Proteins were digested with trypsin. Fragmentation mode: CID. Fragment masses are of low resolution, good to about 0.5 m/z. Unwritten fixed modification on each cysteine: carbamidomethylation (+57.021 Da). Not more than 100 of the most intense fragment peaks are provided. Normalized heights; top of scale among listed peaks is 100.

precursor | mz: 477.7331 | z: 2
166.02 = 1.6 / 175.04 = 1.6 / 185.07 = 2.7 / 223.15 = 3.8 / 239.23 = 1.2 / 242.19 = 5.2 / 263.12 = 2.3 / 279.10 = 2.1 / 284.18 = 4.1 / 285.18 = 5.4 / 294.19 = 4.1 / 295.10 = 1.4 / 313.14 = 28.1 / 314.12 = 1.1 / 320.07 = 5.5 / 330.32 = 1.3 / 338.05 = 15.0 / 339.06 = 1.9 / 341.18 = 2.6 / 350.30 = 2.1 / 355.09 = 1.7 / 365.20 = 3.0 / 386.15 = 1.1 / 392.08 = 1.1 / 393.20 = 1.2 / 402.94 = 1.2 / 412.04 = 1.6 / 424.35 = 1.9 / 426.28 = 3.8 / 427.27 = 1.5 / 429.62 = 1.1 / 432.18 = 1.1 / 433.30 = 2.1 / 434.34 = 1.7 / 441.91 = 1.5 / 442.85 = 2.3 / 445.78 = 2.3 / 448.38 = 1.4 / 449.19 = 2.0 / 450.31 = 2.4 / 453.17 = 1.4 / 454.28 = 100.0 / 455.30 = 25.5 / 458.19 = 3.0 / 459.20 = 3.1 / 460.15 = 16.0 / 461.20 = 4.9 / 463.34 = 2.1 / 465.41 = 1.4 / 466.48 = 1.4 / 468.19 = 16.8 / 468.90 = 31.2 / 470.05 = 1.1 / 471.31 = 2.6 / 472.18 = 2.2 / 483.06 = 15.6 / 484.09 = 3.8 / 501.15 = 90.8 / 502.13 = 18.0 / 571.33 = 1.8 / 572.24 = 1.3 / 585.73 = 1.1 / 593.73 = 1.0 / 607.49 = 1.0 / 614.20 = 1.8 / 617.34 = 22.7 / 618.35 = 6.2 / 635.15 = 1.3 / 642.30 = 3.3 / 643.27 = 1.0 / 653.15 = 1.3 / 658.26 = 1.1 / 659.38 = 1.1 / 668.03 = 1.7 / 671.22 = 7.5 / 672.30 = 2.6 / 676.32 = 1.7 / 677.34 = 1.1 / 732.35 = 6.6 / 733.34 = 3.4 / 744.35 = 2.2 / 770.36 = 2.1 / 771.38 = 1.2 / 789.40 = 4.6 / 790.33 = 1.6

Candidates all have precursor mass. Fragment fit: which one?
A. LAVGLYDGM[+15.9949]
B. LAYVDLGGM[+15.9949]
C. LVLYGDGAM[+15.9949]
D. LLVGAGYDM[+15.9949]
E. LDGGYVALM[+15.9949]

A, i.e. LAVGLYDGM[+15.9949].

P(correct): 99%
What each peak is:
- b5, 454.28
- y4, 501.15
- prec-18^2, 468.90
- a4, 313.14
- b5 iso1, 455.30
- b6, 617.34
- y4 iso1, 502.13
- y4-18, 483.06
- y3, 338.05
- y6, 671.22
- b7, 732.35
- b6 iso1, 618.35
- y3-18, 320.07
- b8, 789.40
- b3, 284.18
- y4-18 iso1, 484.09
- y2, 223.15
- a5, 426.28
- b7 iso1, 733.34
- b2, 185.07
- y6 iso1, 672.30
- b4, 341.18
- y7, 770.36
- b8 iso1, 790.33